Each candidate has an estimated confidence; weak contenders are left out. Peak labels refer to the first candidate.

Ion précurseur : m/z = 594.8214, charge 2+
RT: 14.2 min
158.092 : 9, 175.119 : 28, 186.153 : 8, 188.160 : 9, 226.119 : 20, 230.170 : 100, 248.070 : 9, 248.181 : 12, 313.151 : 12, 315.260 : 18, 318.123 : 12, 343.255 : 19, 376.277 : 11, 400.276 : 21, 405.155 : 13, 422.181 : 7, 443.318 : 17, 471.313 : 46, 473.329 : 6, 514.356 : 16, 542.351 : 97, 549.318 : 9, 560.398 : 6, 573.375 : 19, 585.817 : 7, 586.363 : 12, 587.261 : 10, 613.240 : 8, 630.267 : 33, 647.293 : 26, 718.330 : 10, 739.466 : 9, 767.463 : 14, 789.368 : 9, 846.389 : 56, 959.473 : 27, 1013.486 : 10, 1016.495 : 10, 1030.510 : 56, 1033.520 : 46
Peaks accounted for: 158.09 [y1-NH3] | 175.12 [y1] | 226.12 [PQ internal] | 230.17 [cleaved tag] | 248.07 [SC[+57.0215] internal] | 313.15 [PQS internal] | 315.26 [a1] | 318.12 [y2-NH3] | 343.26 [b1] | 400.28 [b2] | 405.16 [y3-NH3] | 422.18 [y3] | 443.32 [a3] | 471.31 [b3] | 514.36 [a4] | 542.35 [b4] | 585.82 [precursor-H2O^2] | 630.27 [y5-NH3] | 647.29 [y5] | 718.33 [y6] | 739.47 [a6] | 767.46 [b6] | 789.37 [y7] | 846.39 [y8]
Suggested sequence: [+229.1629]-LGAAPQSC[+57.0215]R
Estimated confidence: 0.99
Alternatives: none
Elemental formula: C46[13C]4H86N15[15N]O15S | Calculated mass: 1187.6284 Da | Precursor mass error: -0.1 ppm | Cleavages seen: 6 of 8 | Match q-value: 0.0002 | Measured neutral mass: 1187.628 Da | Residues the ladder does not order: P5-Q6, S7-C8

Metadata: Biological source: Rattus norvegicus. Sample conditions: material: whole brain. The peptides come from proteins digested with trypsin. MS instrument: Orbitrap Fusion | fragmentation: HCD.